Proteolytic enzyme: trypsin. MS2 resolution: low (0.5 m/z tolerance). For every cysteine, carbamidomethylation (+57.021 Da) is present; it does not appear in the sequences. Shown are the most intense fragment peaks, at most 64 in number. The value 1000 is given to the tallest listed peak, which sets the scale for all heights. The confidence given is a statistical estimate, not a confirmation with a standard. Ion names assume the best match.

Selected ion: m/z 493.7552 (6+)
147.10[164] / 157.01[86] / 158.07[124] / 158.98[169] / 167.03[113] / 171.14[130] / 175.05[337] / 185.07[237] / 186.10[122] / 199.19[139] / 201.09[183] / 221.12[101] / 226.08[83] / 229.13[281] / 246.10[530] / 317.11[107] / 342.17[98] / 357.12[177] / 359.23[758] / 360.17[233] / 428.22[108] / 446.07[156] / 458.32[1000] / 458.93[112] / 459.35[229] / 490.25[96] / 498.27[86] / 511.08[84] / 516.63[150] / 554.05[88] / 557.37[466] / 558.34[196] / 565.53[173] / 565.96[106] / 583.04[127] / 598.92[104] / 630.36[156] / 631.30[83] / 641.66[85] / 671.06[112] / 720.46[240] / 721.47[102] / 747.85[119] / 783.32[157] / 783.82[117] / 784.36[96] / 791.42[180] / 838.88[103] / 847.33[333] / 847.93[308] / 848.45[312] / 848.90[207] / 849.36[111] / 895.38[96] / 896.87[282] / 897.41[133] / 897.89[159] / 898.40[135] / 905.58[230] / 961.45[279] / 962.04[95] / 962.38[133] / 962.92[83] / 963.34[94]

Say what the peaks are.
158.07 → y1-NH3
175.05 → y1
229.13 → y2-NH3
246.10 → y2
342.17 → y3-NH3
359.23 → y3
360.17 → y3 isotope
458.32 → y4
557.37 → y5
558.34 → y5 isotope
720.46 → y6
721.47 → y6 isotope
747.85 → b13 2+
791.42 → y7
847.33 → b15 2+
895.38 → b7
896.87 → b16 2+
905.58 → y8
961.45 → b17 2+

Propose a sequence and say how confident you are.
- KSEHHLYKPQASSAEVEMNAYVVLAR: 0.99

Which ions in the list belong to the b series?
b7, b13, b15, b16 and b17.